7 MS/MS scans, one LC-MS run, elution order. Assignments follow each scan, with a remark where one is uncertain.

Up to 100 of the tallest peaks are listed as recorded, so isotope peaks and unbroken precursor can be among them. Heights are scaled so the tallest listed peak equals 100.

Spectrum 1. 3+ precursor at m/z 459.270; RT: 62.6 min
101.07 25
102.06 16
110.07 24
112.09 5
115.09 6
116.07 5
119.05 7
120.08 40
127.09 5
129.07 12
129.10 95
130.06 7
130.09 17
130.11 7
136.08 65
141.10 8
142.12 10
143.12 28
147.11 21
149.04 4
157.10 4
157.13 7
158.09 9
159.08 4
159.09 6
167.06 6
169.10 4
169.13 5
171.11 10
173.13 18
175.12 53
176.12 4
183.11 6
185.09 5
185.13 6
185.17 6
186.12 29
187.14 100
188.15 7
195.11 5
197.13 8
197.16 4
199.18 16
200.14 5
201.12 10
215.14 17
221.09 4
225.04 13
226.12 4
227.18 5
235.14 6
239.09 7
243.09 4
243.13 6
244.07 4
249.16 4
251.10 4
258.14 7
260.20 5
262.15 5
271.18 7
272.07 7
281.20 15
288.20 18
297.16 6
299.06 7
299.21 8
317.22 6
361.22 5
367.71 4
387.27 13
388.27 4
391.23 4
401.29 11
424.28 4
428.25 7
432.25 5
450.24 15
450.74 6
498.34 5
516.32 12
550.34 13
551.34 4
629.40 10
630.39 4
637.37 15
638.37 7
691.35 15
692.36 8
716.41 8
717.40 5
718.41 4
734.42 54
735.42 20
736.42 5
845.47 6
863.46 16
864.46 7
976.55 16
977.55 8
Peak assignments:
175.12  y1
288.20  y2
387.27  y3
550.34  y4
637.37  y5
734.42  y6
367.71  y6²⁺
863.46  y7
976.55  y8
215.14  b2
158.09  y1-NH3
271.18  y2-NH3
716.41  y6-H2O
717.40  y6-NH3
197.13  b2-H2O
361.22  b7-H2O²⁺
187.14  a2
299.21  int IGK
428.25  int GKLE
102.06  immonium E
112.09  immonium R-NH3
136.08  immonium Y
176.12  y1+i
188.15  a2+i
388.27  y3+i
551.34  y4+i
638.37  y5+i
718.41  y6-NH3+i
735.42  y6+i
736.42  y6+2i
864.46  y7+i
977.55  y8+i
Rank 1: TIGKLEPSYVIR
Certainty: secure, 99%
Protein: Vacuolar protein sorting-associated protein 11 homolog (VPS11, Q9H270)
Precursor neutral mass: 1374.788 Da

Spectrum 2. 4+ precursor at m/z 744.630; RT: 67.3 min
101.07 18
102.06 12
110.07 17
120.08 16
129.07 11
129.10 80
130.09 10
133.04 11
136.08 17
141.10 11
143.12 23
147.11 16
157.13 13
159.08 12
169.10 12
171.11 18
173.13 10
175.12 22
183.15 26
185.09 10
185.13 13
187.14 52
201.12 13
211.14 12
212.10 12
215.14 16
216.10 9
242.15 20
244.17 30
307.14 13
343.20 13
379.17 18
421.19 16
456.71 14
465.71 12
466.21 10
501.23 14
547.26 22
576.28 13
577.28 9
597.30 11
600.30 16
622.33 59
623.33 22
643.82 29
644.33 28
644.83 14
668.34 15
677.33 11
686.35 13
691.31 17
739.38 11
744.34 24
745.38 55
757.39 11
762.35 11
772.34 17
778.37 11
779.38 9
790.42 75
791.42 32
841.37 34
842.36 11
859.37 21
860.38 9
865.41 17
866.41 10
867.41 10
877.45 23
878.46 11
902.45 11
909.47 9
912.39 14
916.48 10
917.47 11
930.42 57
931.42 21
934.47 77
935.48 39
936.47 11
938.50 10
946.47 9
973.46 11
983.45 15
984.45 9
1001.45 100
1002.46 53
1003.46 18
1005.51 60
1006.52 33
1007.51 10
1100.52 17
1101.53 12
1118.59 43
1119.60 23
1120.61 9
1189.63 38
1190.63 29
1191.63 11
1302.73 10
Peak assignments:
147.11  y1
244.17  y2
622.33  y6
790.42  y8
877.45  y9
934.47  y10
1005.51  y11
1118.59  y12
1189.63  y13
1302.73  y14
902.45  y20²⁺
343.20  b3
600.30  b6
772.34  b8
859.37  b9
930.42  b10
465.71  b10²⁺
1001.45  b11
501.23  b11²⁺
1100.52  b12
129.10  y1-H2O
130.09  y1-NH3
916.48  y10-H2O
211.14  b2-NH3
841.37  b9-H2O
421.19  b9-H2O²⁺
912.39  b10-H2O
456.71  b10-H2O²⁺
983.45  b11-H2O
973.46  a11
129.07  int GA
141.10  int PA-CO
143.12  int AV-CO
157.13  int LA-CO
159.08  int SA
169.10  int PA
171.11  int AV
185.09  int SP
185.13  int LA
187.14  int TL-CO
215.14  int TL
216.10  int ASG
242.15  int AAV
379.17  int PSGH
547.26  int PAPSGH
101.07  immonium Q
102.06  immonium E
110.07  immonium H
623.33  y6+i
791.42  y8+i
860.38  b9+i
878.46  y9+i
931.42  b10+i
935.48  y10+i
984.45  b11-H2O+i
1002.46  b11+i
1003.46  b11+2i
1006.52  y11+i
1007.51  y11+2i
1101.53  b12+i
1119.60  y12+i
1120.61  y12+2i
1190.63  y13+i
1191.63  y13+2i
Rank 1: KVDEGAGDSAAVASGGAQTLALAGSPAPSGHPK picked at isotope +1
Certainty: probable, 90%
Protein: Opioid growth factor receptor (OGFR, Q9NZT2)
Precursor neutral mass: 2974.491 Da (M+1 peak)

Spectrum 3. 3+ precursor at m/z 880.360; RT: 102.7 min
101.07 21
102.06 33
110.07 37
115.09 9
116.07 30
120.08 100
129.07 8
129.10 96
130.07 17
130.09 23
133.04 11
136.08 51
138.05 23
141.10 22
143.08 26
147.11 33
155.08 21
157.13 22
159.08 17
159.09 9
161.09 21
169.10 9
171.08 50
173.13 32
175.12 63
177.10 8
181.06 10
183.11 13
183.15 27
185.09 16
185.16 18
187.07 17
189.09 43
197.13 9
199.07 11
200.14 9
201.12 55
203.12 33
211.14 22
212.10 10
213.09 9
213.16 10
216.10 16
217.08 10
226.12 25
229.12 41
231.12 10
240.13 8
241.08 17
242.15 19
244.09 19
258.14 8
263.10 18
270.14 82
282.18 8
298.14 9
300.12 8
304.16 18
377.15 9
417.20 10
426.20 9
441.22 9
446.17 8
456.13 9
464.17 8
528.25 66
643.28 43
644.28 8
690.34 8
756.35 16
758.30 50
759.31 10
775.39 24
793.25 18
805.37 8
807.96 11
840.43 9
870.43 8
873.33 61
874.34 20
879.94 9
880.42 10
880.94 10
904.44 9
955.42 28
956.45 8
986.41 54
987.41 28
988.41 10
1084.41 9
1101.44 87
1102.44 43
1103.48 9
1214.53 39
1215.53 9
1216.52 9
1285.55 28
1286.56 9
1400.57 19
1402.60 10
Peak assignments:
175.12  y1
304.16  y2
441.22  y3
528.25  y4
643.28  y5
758.30  y6
873.33  y7
986.41  y8
1101.44  y9
1214.53  y10
1285.55  y11
1400.57  y12
189.09  b2
417.20  b4
1084.41  y9-NH3
171.08  b2-H2O
270.14  b3-H2O
161.09  a2
159.08  int DA-CO
173.13  int TV-CO
183.11  int TV-H2O
187.07  int DA
201.12  int TV
229.12  int VE
263.10  int FD
377.15  int GGFD
102.06  immonium E
110.07  immonium H
120.08  immonium F
644.28  y5+i
759.31  y6+i
874.34  y7+i
987.41  y8+i
988.41  y8+2i
1102.44  y9+i
1215.53  y10+i
1286.56  y11+i
Rank 1: STVEEDNDSGGFDALDLDDDSHER picked at isotope +1
Certainty: probable, 85%
Other candidates: something unlisted [outside chance, 15%]
Protein: Caspase recruitment domain-containing protein 11 (CARD11, Q9BXL7)
Precursor neutral mass: 2638.058 Da (M+1 peak)

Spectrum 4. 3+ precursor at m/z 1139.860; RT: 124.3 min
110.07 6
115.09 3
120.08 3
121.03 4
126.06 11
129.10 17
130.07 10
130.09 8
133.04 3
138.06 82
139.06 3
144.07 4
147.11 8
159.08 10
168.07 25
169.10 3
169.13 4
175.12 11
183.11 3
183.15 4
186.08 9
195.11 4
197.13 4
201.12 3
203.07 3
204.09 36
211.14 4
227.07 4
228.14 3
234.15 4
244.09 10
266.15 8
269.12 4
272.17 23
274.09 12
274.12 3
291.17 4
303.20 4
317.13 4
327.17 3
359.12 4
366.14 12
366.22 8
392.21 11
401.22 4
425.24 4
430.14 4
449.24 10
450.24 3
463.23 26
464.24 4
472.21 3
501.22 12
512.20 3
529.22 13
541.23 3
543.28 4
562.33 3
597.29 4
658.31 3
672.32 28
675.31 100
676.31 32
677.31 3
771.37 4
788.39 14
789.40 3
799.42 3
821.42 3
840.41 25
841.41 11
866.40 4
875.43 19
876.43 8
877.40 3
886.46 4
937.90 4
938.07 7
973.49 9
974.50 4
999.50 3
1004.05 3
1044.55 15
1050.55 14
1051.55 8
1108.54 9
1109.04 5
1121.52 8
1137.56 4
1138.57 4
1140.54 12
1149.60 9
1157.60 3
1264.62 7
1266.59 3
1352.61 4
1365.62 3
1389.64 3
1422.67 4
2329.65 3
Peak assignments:
147.11  y1
303.20  y3
463.23  y4
675.31  y6
788.39  y7
875.43  y8
543.28  b5
672.32  b6
840.41  b8
1050.55  b10
129.10  y1-H2O
130.09  y1-NH3
771.37  y7-NH3
169.10  b2-NH3
266.15  int PAP
317.13  int C[+57.0215]GV
425.24  int PIVD
430.14  int PDC[+57.0215]G
133.04  immonium C(cam)
464.24  y4+i
676.31  y6+i
677.31  y6+2i
789.40  y7+i
841.41  b8+i
876.43  y8+i
1051.55  b10+i
Rank 1: KGEEVEPAPIVDSGTVSDQ[+0.9840]DSC[+57.0215]LQSLPDC[+57.0215]GVK
Certainty: uncertain, 45%
Other candidates: KGEEVEPAPIVDSGTVSDQDSC[+57.0215]LQ[+0.9840]SLPDC[+57.0215]GVK [uncertain, 40%]; KGEEVEPAPIVDSGTVSDQDSC[+57.0215]LQSLPDC[+57.0215]GVK picked at isotope +1 [outside chance, 5%]
Protein: A-kinase anchor protein 13 (AKAP13, Q12802)
Precursor neutral mass: 3416.558 Da

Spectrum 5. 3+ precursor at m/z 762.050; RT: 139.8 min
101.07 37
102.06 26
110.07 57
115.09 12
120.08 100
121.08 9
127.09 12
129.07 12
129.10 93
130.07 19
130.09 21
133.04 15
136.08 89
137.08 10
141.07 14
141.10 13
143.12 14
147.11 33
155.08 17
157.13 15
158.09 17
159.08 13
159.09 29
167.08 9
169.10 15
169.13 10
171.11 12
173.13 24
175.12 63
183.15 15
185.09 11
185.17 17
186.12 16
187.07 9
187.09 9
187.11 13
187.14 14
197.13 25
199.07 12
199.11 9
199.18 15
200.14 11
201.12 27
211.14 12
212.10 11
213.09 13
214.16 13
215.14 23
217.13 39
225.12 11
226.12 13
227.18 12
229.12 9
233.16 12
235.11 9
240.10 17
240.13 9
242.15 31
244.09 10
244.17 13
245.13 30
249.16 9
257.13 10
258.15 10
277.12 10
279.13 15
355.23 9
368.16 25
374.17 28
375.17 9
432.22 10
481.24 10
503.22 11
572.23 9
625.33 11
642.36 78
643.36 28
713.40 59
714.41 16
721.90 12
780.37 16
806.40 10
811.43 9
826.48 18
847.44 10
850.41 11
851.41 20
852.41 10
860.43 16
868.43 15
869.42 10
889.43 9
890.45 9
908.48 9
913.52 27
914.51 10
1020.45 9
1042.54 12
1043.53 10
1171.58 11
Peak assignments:
175.12  y1
432.22  y3
642.36  y5
713.40  y6
826.48  y7
913.52  y8
257.13  b2
868.43  b9
158.09  y1-NH3
625.33  y5-NH3
240.10  b2-NH3
368.16  b3-NH3
481.24  b4-NH3
780.37  b8-NH3
850.41  b9-H2O
851.41  b9-NH3
101.07  a1
226.12  int GAP
242.15  int LAG
374.17  int PFE
503.22  int PFEE
102.06  immonium E
120.08  immonium F
121.08  immonium F+i
375.17  int PFE+i
643.36  y5+i
852.41  b9-NH3+i
Rank 1: QQQLAGNGAPFEESLAPLQER picked at isotope +1
Certainty: probable, 90%
Protein: Signal transducer and activator of transcription 6 (STAT6, P42226)
Precursor neutral mass: 2283.128 Da (M+1 peak)

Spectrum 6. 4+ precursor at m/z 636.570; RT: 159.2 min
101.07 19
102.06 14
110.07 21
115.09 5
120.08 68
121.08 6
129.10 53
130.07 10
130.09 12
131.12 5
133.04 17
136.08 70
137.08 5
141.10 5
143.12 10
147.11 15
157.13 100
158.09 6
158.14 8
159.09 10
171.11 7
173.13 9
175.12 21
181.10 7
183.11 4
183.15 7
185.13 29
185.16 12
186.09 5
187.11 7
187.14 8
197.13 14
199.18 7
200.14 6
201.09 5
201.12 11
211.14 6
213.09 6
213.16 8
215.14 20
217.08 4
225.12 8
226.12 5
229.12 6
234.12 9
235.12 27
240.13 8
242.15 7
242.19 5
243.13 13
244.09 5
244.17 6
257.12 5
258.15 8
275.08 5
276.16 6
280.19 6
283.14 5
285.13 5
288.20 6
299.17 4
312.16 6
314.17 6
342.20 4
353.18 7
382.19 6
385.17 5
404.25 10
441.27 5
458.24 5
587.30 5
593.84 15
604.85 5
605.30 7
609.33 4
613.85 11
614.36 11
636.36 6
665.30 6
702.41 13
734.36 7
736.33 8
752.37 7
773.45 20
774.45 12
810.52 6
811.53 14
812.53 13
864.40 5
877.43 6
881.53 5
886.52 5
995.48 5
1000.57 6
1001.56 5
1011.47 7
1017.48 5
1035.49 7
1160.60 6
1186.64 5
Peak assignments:
147.11  y1
276.16  y2
404.25  y3
702.41  y6
773.45  y7
886.52  y8
1000.57  y9
1160.60  y10
877.43  y15²⁺
185.13  b2
314.17  b3
129.10  y1-H2O
130.09  y1-NH3
258.15  y2-H2O
157.13  a2
257.12  int ANA
299.17  int NLA
382.19  int PHF
665.30  int PHFPDA
102.06  immonium E
110.07  immonium H
120.08  immonium F
133.04  immonium C(cam)
136.08  immonium Y
121.08  immonium F+i
137.08  immonium Y+i
158.14  a2+i
774.45  y7+i
Rank 1: AIELQ[+0.9840]PHFPDAYC[+57.0215]NLANALKEK
Certainty: probable, 90%
Other candidates: AIELQPHFPDAYC[+57.0215]NLANALKEK picked at isotope +1 [outside chance, 5%]
Deamidation and a 13C precursor both add about 1 Da.
Protein: UDP-N-acetylglucosamine--peptide N-acetylglucosaminyltransferase 110 kDa subunit (OGT, O15294)
Precursor neutral mass: 2542.251 Da

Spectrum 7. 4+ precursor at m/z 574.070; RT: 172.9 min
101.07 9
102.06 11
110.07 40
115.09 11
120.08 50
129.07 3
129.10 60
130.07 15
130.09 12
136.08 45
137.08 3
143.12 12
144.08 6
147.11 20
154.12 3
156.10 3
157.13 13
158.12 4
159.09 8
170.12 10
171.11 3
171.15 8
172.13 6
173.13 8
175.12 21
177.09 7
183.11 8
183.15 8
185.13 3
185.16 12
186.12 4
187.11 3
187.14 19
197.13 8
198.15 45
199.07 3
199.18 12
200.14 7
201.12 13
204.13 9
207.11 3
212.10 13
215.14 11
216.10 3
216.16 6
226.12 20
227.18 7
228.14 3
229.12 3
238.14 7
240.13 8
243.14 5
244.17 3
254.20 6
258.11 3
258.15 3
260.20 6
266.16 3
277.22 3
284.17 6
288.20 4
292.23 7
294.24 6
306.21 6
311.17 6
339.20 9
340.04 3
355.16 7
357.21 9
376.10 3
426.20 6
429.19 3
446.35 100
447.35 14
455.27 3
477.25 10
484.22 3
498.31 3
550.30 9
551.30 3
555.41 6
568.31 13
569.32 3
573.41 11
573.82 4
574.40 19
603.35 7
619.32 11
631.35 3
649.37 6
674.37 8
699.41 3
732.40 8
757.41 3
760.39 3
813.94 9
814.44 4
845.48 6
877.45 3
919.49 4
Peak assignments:
147.11  y1
284.17  y2
619.32  y5
207.11  y5³⁺
732.40  y6
845.48  y7
813.94  y14²⁺
258.15  b2
357.21  b3
568.31  b5
129.10  y1-H2O
130.09  y1-NH3
240.13  b2-H2O
339.20  b3-H2O
550.30  b5-H2O
649.37  b6-H2O
102.06  a1
311.17  int VPN
355.16  int PQE
426.20  int PQEA
101.07  immonium Q
110.07  immonium H
120.08  immonium F
551.30  b5-H2O+i
814.44  y14²⁺+i
Rank 1: EKVPNVPQEALDKLLSFTHK
Certainty: probable, 90%
Protein: von Willebrand factor A domain-containing protein 8 (VWA8, A3KMH1)
Precursor neutral mass: 2292.251 Da

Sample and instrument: Organism of origin: Homo sapiens. Cytoplasmic protein fraction of PBMCs, tryptic digest, shotgun LC-MS/MS on a Q Exactive. Recorded for this sample: material: peripheral blood mononuclear cells; treatment: inflammatory stimulation plus dexamethasone; extract: cytoplasmic proteins. Proteins were cut into peptides with trypsin. Precursors were fragmented using HCD.